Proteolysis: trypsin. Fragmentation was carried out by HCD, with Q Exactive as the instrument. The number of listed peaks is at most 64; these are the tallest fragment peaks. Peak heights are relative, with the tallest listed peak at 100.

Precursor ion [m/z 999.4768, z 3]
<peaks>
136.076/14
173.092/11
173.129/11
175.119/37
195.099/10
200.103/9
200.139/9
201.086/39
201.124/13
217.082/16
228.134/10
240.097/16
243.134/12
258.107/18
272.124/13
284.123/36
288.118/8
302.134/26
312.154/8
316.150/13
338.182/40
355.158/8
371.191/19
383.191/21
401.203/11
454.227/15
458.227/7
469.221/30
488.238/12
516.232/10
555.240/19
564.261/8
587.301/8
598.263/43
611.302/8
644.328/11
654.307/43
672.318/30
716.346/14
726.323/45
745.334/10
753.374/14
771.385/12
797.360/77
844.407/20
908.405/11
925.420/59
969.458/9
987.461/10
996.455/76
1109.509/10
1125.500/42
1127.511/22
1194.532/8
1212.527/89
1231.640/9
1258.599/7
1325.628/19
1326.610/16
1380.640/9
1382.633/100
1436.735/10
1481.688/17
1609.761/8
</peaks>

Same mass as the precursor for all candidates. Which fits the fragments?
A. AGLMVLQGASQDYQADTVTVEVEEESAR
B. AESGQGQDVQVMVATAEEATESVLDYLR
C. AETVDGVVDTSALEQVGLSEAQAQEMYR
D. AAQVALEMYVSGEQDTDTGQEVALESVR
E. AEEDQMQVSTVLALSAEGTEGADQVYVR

The answer is AETVDGVVDTSALEQVGLSEAQAQEMYR, option C.

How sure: firm
Peaks accounted for: y12 1382.63; y10 1212.53; y6 797.36; y8 996.46; y7 925.42; y5 726.32; y4 598.26; b7-18 654.31; y9 1125.50; y2 338.18; b2 201.09; y1 175.12; b3-18 284.12; b7 672.32; y3 469.22; b3 302.13; b12-18 1127.51; b4-18 383.19; b6-18 555.24; y11 1325.63; LEQ internal 371.19; EQ internal 258.11; y13 1481.69; DT internal 217.08; EQ-18 internal 240.10; Imm-Y 136.08; b8-18 753.37; VDG internal 272.12; TV internal 201.12; TVD internal 316.15; b8 771.39; LE internal 243.13; a5 488.24; b4 401.20; a2 173.09; TV-28 internal 173.13; a7 644.33; QV internal 228.13; b5 516.23; b10 987.46; QV-28 internal 200.14; b10-18 969.46; AQ internal 200.10; SEA internal 288.12; y14 1609.76; y10-18 1194.53; b13 1258.60